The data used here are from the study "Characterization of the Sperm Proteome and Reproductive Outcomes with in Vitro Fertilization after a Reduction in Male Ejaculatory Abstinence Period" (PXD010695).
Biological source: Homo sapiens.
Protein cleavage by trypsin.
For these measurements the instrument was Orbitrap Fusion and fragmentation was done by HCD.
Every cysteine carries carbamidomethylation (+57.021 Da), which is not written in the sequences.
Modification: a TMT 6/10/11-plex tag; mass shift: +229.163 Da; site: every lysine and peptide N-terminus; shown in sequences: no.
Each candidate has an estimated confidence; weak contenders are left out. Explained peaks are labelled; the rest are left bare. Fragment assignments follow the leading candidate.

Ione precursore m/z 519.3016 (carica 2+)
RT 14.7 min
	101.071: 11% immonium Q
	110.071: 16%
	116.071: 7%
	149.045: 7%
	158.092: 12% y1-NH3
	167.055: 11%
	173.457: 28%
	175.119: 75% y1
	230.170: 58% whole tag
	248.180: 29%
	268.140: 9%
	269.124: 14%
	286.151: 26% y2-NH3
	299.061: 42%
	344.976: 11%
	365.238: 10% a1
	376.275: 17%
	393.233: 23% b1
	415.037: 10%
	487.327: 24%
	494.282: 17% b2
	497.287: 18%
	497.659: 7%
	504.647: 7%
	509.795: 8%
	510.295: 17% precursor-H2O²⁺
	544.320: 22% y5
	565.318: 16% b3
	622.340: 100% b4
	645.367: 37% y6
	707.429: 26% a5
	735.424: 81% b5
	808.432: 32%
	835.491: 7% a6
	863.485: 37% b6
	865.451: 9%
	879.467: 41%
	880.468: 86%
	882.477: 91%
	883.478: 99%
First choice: YTAGIQR, probability 99%
Formula: C43[13C]4H77N12[15N]O13
Precursor mass error: +1.7 ppm
Matched intensity: 48%
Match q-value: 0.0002
Source protein: Dynein axonemal heavy chain 10 (DNAH10, Q8IVF4)
Residues: 704-710
Organism: Homo sapiens
Measured neutral mass: 1036.589 Da